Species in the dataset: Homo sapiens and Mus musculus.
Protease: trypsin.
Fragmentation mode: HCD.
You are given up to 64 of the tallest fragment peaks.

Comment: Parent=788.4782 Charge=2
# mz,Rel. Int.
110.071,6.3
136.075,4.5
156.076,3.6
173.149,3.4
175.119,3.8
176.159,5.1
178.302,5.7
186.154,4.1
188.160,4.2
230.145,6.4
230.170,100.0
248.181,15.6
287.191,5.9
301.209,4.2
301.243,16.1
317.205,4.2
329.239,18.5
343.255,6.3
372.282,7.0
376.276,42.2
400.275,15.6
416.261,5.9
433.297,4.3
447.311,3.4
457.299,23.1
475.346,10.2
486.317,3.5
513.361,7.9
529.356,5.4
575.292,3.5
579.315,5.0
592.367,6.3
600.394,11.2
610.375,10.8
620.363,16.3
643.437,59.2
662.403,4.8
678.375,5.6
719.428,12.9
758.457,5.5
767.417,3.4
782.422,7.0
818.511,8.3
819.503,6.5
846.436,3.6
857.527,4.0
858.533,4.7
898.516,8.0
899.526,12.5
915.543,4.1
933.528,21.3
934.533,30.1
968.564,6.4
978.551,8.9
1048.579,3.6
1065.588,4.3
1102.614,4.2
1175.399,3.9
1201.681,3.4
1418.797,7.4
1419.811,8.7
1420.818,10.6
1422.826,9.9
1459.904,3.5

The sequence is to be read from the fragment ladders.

Charge 2+ and m/z 788.4782 put the neutral mass of the precursor at 1574.942 Da.

Here is the y series, read from the C-terminus and starting from water plus a proton (19.018):
y1 376.276: +357.258 = K(+229.16)
y2 475.346: +99.070 = V
y4 643.437: +168.091 = maybe A + P; order not shown
y5 758.457: +115.020 = D
y6 857.527: +99.070 = V
Delta (MH+ - last y): 718.42 = unidentified residues

The b ions, taken from the N-terminus, build up from a proton (1.007):
b1 329.239: +328.232 = V with the terminal +229.16
b2 457.299: +128.060 = Q
b3 620.363: +163.064 = Y
b4 719.428: +99.065 = V
b6 933.528: +214.100 = maybe D + V; order not shown

Putting the steps together: [TMT6plex]-VQYVVD[168.091]VK[TMT6plex]. This is not a full sequence.

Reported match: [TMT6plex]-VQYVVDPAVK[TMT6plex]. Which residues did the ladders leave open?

PA accounts for the 168.091 gap (calc. 168.090).
The whole peptide comes to 1574.944 Da, against 1574.942 measured.

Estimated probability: 0.99
Ions assigned: 136.075 (imm Y), 230.170 (tag ion), 301.243 (a1), 329.239 (b1), 376.276 (y1), 457.299 (b2), 475.346 (y2), 529.356 (y3-17), 592.367 (a3), 620.363 (b3), 643.437 (y4), 719.428 (b4), 758.457 (y5), 857.527 (y6), 933.528 (b6)
Probably co-isolated: [TMT6plex]-GIISPVGDAYK[TMT6plex], charge 2, m/z 789.47; its peaks: 400.275 (b2), 513.361 (b3), 600.394 (b4), 610.375 (y3), 782.422 (y5), 968.564 (b8), 978.551 (y7), 1065.588 (y8)